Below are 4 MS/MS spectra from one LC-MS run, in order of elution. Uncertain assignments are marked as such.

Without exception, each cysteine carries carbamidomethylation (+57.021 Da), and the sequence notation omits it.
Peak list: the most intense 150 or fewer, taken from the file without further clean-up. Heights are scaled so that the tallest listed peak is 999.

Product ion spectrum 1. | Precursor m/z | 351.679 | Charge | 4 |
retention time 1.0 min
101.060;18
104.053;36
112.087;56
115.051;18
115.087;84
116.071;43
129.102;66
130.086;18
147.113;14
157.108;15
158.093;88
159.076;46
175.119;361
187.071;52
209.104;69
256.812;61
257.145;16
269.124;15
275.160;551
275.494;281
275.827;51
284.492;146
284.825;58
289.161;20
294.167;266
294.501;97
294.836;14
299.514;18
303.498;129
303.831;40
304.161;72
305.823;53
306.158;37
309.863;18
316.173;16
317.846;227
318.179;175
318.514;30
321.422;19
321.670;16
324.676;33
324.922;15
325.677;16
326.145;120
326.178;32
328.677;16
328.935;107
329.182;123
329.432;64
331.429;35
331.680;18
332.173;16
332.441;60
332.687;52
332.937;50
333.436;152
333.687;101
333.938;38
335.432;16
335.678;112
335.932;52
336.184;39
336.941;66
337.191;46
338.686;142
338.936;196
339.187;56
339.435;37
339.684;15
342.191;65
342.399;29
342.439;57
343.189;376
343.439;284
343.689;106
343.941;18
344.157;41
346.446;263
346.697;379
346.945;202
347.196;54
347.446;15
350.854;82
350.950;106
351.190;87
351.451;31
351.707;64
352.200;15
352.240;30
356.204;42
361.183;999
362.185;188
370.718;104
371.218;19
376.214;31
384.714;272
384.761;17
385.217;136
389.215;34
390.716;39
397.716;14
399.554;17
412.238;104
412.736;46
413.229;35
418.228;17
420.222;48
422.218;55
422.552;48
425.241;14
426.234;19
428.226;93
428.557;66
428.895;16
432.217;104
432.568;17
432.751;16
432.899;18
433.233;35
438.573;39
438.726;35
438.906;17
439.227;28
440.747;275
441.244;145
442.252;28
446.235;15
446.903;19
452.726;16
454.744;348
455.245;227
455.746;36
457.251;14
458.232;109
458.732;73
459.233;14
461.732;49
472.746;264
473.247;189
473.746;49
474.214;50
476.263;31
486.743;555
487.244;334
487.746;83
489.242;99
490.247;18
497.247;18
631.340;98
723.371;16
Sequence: GGR(me2)GGGR(me2)GGM(ox)GAGER
ID confidence: 80%
Annotated peaks:
m/z 361.18: y3
m/z 486.74: b11++
m/z 175.12: y1
m/z 487.24: b11++ iso1
m/z 384.71: b9++
m/z 362.19: y3 iso1
m/z 385.22: b9++ iso1
m/z 335.68: p-CH4SO++++
m/z 458.23: b10++
m/z 432.22: y4
m/z 489.24: y5
m/z 158.09: y1-NH3
m/z 487.75: b11++ iso2
m/z 458.73: b10++ iso1
m/z 304.16: y2
m/z 256.81: b9+++
m/z 112.09: imm(R-NH3)
m/z 305.82: b10+++
m/z 335.93: p-CH4SO++++ iso1
m/z 356.20: b4
m/z 344.16: y3-NH3
m/z 336.18: p-CH4SO++++ iso2
m/z 306.16: b10+++ iso1
m/z 104.05: imm(M)
m/z 413.23: b5
m/z 115.05: b2
m/z 490.25: y5 iso1
m/z 257.15: b9+++ iso1
m/z 157.11: y1-H2O
m/z 459.23: b10++ iso2

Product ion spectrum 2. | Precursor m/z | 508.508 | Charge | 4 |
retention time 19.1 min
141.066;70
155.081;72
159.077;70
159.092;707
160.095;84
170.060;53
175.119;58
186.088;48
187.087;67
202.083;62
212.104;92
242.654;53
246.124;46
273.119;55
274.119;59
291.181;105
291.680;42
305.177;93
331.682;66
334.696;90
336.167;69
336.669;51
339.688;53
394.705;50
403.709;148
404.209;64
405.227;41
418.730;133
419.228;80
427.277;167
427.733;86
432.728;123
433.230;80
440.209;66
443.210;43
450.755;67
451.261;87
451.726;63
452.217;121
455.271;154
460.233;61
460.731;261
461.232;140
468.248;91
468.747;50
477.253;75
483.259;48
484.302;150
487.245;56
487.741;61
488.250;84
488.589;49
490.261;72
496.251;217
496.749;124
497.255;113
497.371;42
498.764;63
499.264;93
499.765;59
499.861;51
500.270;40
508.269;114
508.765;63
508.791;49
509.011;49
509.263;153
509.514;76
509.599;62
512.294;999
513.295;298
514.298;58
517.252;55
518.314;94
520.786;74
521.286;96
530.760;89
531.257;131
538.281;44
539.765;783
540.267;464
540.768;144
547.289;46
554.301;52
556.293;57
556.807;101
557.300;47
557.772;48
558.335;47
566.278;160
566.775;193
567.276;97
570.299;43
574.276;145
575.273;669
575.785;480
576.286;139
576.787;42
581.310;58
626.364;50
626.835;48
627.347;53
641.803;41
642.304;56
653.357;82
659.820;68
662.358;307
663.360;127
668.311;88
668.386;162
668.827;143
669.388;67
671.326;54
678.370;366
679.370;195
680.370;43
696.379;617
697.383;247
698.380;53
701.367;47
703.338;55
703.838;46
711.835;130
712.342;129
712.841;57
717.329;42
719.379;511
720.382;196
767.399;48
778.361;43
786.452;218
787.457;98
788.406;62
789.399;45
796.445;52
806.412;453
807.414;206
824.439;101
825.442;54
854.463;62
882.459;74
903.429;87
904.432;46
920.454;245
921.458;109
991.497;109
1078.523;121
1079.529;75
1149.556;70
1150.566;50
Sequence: GR(me)GGLGPSWASANSGSGGSR(me)GK
ID confidence: 80%
Annotated peaks:
m/z 512.29: b6
m/z 539.77: y12++
m/z 159.09: imm(W)
m/z 696.38: b8
m/z 719.38: y8
m/z 540.27: y12++ iso1
m/z 806.41: y9
m/z 678.37: b8-H2O
m/z 662.36: y7
m/z 513.30: b6 iso1
m/z 460.73: y10++
m/z 697.38: b8 iso1
m/z 920.45: y10
m/z 496.25: y11++
m/z 807.41: y9 iso1
m/z 720.38: y8 iso1
m/z 679.37: b8-H2O iso1
m/z 566.78: y13-NH3++
m/z 427.28: a5
m/z 668.39: a8
m/z 566.28: y13-H2O++
m/z 455.27: b5
m/z 484.30: a6
m/z 403.71: y9++
m/z 540.77: y12++ iso2
m/z 461.23: y10++ iso1
m/z 531.26: y12-NH3++
m/z 711.84: y15++
m/z 712.34: y15++ iso1
m/z 663.36: y7 iso1
m/z 496.75: y11++ iso1
m/z 432.73: b9-H2O++
m/z 1078.52: y12
m/z 452.22: y10-NH3++
m/z 497.26: y11++ iso2
m/z 921.46: y10 iso1
m/z 991.50: y11
m/z 567.28: y13-NH3++ iso1
m/z 305.18: b7++
m/z 468.25: b10-H2O++
m/z 530.76: y12-H2O++
m/z 903.43: y10-NH3
m/z 160.10: imm(W) iso1
m/z 433.23: b9-H2O++ iso1
m/z 477.25: b10++
m/z 1079.53: y12 iso1
m/z 882.46: b9
m/z 155.08: internal GP
m/z 159.08: internal AS
m/z 1149.56: y13
m/z 141.07: internal AS-H2O
m/z 669.39: a8 iso1
m/z 331.68: y7++
m/z 404.21: y9++ iso1
m/z 451.73: y10-H2O++
m/z 202.08: internal NS
m/z 854.46: a9
m/z 788.41: y9-H2O
m/z 487.74: y11-NH3++
m/z 274.12: internal SW
m/z 514.30: b6 iso2
m/z 556.29: b12++
m/z 712.84: y15++ iso2
m/z 487.25: y11-H2O++
m/z 273.12: internal SAN
m/z 339.69: b8-H2O++
m/z 698.38: b8 iso2
m/z 468.75: b10-H2O++ iso1
m/z 394.71: y9-H2O++
m/z 1150.57: y13 iso1
m/z 186.09: internal AN
m/z 701.37: y8-H2O
m/z 246.12: internal SW-CO
m/z 904.43: y10-NH3 iso1
m/z 680.37: b8-H2O iso2

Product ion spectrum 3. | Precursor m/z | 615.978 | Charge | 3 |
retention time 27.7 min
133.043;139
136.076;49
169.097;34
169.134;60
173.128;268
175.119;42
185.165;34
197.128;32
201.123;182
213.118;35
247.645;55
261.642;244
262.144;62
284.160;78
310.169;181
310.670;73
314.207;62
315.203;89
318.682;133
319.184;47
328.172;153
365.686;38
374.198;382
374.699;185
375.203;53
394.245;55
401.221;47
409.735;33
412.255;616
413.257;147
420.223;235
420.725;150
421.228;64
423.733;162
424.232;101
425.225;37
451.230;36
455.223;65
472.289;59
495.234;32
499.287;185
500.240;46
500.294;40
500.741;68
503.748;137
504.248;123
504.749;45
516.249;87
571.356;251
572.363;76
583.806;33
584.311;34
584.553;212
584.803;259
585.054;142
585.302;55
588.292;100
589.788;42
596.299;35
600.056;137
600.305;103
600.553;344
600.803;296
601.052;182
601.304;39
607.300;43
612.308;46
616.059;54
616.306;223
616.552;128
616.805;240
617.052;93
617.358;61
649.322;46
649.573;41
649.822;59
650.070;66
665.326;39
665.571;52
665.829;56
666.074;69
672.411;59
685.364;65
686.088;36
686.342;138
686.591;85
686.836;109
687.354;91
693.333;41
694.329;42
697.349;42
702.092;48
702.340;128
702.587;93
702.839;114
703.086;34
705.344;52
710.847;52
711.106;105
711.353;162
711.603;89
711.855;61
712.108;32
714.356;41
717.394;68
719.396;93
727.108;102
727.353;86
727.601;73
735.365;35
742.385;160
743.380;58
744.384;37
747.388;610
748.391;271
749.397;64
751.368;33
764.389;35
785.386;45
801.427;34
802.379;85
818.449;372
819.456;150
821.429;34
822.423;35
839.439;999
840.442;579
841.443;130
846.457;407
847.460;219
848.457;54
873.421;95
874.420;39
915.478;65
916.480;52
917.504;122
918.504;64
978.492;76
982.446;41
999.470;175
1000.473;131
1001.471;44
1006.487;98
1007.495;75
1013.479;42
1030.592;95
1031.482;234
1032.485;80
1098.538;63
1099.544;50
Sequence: GGGRPPPQVCPGWSPPAK selected as M+1
ID confidence: 99%
Chemical formula: C82H125N25O22S
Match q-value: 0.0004
Annotated peaks:
m/z 839.44: y8
m/z 412.26: y4
m/z 747.39: b8
m/z 840.44: y8 iso1
m/z 846.46: b9
m/z 374.20: b8++
m/z 748.39: b8 iso1
m/z 261.64: b6++
m/z 420.22: y8++
m/z 847.46: b9 iso1
m/z 499.29: y5
m/z 374.70: b8++ iso1
m/z 201.12: y2-NH3
m/z 310.17: b7++
m/z 999.47: y9
m/z 423.73: b9++
m/z 742.39: y7
m/z 328.17: b4
m/z 420.73: y8++ iso1
m/z 413.26: y4 iso1
m/z 133.04: imm(C(cam))
m/z 503.75: b10++
m/z 1000.47: y9 iso1
m/z 841.44: y8 iso2
m/z 702.34: y13-NH3++
m/z 504.25: b10++ iso1
m/z 702.84: y13-NH3++ iso1
m/z 424.23: b9++ iso1
m/z 1006.49: b10
m/z 719.40: a8
m/z 315.20: y3
m/z 978.49: a10
m/z 1007.50: b10 iso1
m/z 310.67: b7++ iso1
m/z 500.74: y9++ iso1
m/z 685.36: y6
m/z 749.40: b8 iso2
m/z 421.23: y8++ iso2
m/z 1098.54: y10
m/z 262.14: b6++ iso1
m/z 394.25: y4-H2O
m/z 848.46: b9 iso2
m/z 375.20: b8++ iso2
m/z 1099.54: y10 iso1
m/z 500.24: y9++
m/z 504.75: b10++ iso2
m/z 1001.47: y9 iso2
m/z 982.45: y9-NH3
m/z 500.29: y5 iso1
m/z 365.69: b8-NH3++
m/z 425.23: b5
m/z 213.12: b5++
m/z 821.43: y8-H2O
m/z 169.10: internal PA
m/z 495.23: b10-NH3++

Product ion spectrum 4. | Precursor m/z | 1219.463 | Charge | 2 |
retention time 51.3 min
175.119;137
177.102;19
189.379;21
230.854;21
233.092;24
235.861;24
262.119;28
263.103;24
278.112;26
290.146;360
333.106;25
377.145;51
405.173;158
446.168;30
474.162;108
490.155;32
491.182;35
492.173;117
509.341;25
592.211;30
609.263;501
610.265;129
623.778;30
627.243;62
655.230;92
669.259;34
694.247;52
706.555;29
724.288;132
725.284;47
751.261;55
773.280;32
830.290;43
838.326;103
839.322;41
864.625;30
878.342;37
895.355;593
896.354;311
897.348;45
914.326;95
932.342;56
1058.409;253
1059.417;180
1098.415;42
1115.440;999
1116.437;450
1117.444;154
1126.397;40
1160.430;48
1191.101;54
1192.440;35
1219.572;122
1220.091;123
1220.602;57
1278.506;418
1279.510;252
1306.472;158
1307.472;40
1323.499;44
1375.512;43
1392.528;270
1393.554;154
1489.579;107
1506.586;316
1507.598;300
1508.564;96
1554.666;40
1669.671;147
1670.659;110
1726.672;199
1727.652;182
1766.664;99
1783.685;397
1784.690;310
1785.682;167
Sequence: GGFDDYGGYNNYGYGNDGFDDR
ID confidence: 99%
Chemical formula: C106H132N28O40
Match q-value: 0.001
Annotated peaks:
m/z 1115.44: y10
m/z 895.36: y8
m/z 609.26: y5
m/z 1116.44: y10 iso1
m/z 1278.51: y11
m/z 1783.69: y16
m/z 290.15: y2
m/z 1506.59: y13
m/z 896.35: y8 iso1
m/z 1784.69: y16 iso1
m/z 1507.60: y13 iso1
m/z 1392.53: y12
m/z 1058.41: y9
m/z 1279.51: y11 iso1
m/z 1726.67: y15
m/z 1059.42: y9 iso1
m/z 1785.68: y16 iso2
m/z 405.17: y3
m/z 1306.47: b12-NH3
m/z 1117.44: y10 iso2
m/z 1669.67: y14
m/z 175.12: y1
m/z 724.29: y6
m/z 610.27: y5 iso1
m/z 492.17: b5
m/z 474.16: b5-H2O
m/z 1489.58: y13-NH3
m/z 838.33: y7
m/z 1766.66: y16-NH3
m/z 914.33: b9-H2O
m/z 655.23: b6
m/z 627.24: a6
m/z 932.34: b9
m/z 751.26: b8-H2O
m/z 694.25: b7-H2O
m/z 377.15: b4
m/z 1160.43: b11
m/z 1323.50: b12
m/z 1375.51: y12-NH3
m/z 1098.42: y10-NH3
m/z 1307.47: b12-NH3 iso1
m/z 262.12: b3
m/z 278.11: internal YN
m/z 263.10: internal FD

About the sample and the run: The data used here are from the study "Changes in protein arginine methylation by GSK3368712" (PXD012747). The biological source of the sample is Homo sapiens. The study asks how inhibiting Type I protein arginine methyltransferases with GSK3368712 changes arginine methylation in cancer cell lines. Cells were treated with DMSO, GSK3368712, the PRMT5 inhibitor GSK3203591 or both for 4 days. Methylated peptides were enriched with antibodies against monomethyl, asymmetric dimethyl and symmetric dimethyl arginine. Proteins were cut into peptides with trypsin. Fragmentation type: HCD.